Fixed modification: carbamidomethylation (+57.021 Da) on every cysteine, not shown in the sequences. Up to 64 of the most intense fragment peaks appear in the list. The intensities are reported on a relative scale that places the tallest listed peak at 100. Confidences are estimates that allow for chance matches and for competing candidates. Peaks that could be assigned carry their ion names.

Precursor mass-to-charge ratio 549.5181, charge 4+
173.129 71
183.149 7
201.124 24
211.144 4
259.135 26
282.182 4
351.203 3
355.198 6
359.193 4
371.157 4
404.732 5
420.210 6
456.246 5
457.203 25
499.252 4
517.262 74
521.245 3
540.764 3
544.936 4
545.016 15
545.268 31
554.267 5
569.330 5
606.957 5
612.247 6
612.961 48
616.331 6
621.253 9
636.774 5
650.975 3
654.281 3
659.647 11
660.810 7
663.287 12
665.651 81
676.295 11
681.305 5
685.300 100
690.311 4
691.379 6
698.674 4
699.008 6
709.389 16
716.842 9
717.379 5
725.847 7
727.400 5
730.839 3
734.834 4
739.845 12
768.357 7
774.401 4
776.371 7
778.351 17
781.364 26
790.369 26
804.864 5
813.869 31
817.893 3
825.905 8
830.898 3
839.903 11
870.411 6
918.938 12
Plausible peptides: none found

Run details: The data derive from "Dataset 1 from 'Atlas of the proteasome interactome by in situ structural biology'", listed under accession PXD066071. The origin of the sample is Homo sapiens. The sample: treatment: in situ SDA crosslinking with UV; fraction: SEC fraction 8. Protein cleavage by trypsin. What were the spectra measured on? Orbitrap Eclipse.